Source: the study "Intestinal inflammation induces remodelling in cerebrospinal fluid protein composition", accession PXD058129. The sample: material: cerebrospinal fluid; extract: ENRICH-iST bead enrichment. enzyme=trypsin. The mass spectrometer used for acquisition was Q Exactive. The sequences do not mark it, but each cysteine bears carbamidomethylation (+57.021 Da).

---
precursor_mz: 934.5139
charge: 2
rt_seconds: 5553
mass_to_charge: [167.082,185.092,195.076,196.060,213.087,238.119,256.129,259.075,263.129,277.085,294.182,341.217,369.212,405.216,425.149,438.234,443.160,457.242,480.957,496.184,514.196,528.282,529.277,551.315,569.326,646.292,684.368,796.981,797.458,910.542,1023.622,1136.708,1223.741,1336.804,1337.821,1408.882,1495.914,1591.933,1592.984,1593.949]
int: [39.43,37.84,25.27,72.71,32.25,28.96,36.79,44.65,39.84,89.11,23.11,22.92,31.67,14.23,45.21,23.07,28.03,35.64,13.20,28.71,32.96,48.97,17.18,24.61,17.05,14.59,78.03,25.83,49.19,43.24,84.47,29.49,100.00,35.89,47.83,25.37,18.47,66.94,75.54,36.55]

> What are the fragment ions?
[(294.182, "y2"), (457.242, "y3"), (528.282, "y4"), (684.368, "y6"), (797.458, "y7"), (910.542, "y8"), (1023.622, "y9"), (1136.708, "y10"), (1223.741, "y11"), (1336.804, "y12"), (1591.933, "y15"), (277.085, "b2"), (213.087, "b2-CH4SO"), (259.075, "b2-H2O"), (443.160, "b4-H2O"), (514.196, "b5-H2O"), (167.082, "int(PS-H2O)"), (185.092, "int(PS)"), (238.119, "int(PSA-H2O)"), (256.129, "int(PSA)"), (341.217, "int(LGVA)"), (369.212, "int(PSAL)"), (569.326, "int(PSALSI)")]

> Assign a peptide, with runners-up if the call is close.
EM[+15.9949]PSALSILLLGVAYFK
Confidence: 99%
Competing matches: none in contention

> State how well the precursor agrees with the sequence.
From the calculated m/z, 934.5155, an error of -1.7 ppm follows.